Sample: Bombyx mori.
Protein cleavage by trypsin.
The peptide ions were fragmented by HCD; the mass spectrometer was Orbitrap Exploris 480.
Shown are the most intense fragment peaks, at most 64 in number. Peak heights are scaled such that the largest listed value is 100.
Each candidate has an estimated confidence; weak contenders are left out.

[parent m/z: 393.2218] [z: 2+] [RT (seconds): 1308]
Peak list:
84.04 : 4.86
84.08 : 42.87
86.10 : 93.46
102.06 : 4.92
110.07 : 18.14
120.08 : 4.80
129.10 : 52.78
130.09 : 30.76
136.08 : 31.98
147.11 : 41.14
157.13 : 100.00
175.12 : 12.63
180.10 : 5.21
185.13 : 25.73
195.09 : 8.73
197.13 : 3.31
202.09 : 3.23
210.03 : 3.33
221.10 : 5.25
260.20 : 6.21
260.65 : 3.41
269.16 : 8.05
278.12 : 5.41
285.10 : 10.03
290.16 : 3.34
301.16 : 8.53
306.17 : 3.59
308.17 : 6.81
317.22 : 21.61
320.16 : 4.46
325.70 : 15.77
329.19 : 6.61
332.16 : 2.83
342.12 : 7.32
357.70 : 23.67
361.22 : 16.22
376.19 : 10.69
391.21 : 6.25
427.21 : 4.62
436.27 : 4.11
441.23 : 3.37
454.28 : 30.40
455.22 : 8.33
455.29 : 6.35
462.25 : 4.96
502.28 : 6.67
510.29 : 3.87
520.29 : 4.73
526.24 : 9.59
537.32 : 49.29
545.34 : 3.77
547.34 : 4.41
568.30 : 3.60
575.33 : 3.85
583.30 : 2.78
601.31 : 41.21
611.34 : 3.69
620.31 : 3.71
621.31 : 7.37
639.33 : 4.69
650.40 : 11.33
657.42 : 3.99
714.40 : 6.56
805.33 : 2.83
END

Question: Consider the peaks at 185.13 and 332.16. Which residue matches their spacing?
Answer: The gap comes to 147.03. The residue that fits is methionine (M) with oxidation, residue mass 147.04.

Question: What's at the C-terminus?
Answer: The residue is lysine (K).

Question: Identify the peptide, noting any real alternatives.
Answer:
1) ALM(+15.99)HGLK (99%)

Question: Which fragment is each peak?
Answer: 84.08 = imm K-NH3 | 86.10 = imm L/I | 110.07 = imm H | 129.10 = y1-H2O | 130.09 = y1-NH3 | 147.11 = y1 | 157.13 = a2 | 185.13 = b2 | 195.09 = int HG | 260.20 = y2 | 269.16 = y5-CH4SO²⁺ | 285.10 = int M(+15.99)H | 301.16 = y5²⁺ | 308.17 = int HGL | 317.22 = y3 | 325.70 = y6-CH4SO²⁺ | 332.16 = b3 | 342.12 = int M(+15.99)HG | 357.70 = y6²⁺ | 361.22 = p-CH4SO²⁺ | 436.27 = y4-H2O | 454.28 = y4 | 462.25 = b5-CH4SO | 526.24 = b5 | 537.32 = y5-CH4SO | 575.33 = b6-CH4SO | 601.31 = y5 | 611.34 = a6 | 639.33 = b6 | 650.40 = y6-CH4SO | 714.40 = y6

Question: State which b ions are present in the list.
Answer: b2, b3, b5 and b6.

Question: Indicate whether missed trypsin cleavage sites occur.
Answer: No missed cleavages.

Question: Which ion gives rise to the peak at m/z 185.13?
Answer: Peak at m/z 185.13, assigned b2: the first 2 residues (AL), charge 1+.

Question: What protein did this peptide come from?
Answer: Juvenile hormone binding protein (brP2095, Q402D4), residues 86 to 92.